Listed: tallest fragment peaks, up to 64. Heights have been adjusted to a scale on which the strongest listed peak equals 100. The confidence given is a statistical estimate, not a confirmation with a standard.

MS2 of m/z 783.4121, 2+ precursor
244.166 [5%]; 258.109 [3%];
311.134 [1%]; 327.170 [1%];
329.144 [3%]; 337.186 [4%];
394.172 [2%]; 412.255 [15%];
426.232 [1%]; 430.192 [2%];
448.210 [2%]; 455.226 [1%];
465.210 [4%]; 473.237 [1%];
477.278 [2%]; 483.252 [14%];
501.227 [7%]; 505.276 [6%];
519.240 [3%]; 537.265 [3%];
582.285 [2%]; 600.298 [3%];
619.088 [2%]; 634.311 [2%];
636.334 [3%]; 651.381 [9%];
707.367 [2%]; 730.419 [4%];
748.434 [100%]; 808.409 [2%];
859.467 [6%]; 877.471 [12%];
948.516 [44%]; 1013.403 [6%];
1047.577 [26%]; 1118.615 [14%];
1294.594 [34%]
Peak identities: 748.434 [y8+], 948.516 [y10+], 1047.577 [y11+], 412.255 [y4+], 1118.615 [y12+], 877.471 [y9+], 651.381 [y7+], 501.227 [b6-H2O+], 859.467 [y9-H2O+], 505.276 [internal-PPAAPA], 244.166 [y2+], 337.186 [internal-PPAA], 519.240 [b6+], 258.109 [b3-H2O+], 329.144 [b4-H2O+], 600.298 [b7-H2O+], 430.192 [b5-H2O+], 448.210 [b5+]
Proposed peptide: SSTATAVAEPPAAPAPK
Estimated probability: 99%
Mods: none
Chemical formula: C68H112N18O24
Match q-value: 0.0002
Measured neutral mass: 1564.810 Da
Order taken from the database: S1-T5, P11-A13, P14-A15, P16-K17

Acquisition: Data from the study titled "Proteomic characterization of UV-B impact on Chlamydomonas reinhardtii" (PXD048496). Species sampled: Chlamydomonas reinhardtii. Sample conditions: material: cells, membrane-enriched pellet; treatment: UV-B; time: 16 h; medium: High Salt Medium. Proteins were subjected to digestion with trypsin. Data acquired on Q Exactive HF.